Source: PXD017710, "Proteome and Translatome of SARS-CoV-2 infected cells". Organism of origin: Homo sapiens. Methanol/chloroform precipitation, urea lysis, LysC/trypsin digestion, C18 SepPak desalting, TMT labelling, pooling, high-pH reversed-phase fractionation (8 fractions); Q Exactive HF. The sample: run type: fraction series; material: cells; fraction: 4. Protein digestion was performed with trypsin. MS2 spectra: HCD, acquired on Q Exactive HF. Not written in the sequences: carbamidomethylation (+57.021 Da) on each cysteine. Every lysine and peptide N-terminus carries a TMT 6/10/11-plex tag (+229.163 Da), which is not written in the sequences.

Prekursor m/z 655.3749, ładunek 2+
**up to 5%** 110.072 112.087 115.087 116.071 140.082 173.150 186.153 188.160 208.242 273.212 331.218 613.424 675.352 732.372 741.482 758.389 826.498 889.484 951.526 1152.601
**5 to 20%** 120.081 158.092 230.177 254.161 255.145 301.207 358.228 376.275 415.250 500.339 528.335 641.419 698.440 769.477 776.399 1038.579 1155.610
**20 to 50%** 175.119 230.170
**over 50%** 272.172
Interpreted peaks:
112.087,immonium R-NH3
158.092,y1-NH3+
175.119,y1+
230.170,tag ion
254.161,y2-H2O+
255.145,y2-NH3+
272.172,y2+
273.212,a1+
301.207,b1+
358.228,b2+
415.250,b3+
500.339,a4+
528.335,b4+
613.424,a5+
641.419,b5+
698.440,b6+
741.482,a7+
769.477,b7+
826.498,b8+
1038.579,b10+
Plausible peptides:
1. AGGLLGAGPDPR - fairly high
PTMs: only the fixed ones
Chemical formula: C54[13C]4H97N16[15N]O17
Calculated monoisotopic mass: 1308.7353 Da
Precursor mass error: -0.0 ppm
Intensity explained: 79%
Bonds covered: 10 of 11
Order not shown by the fragments: P9-D10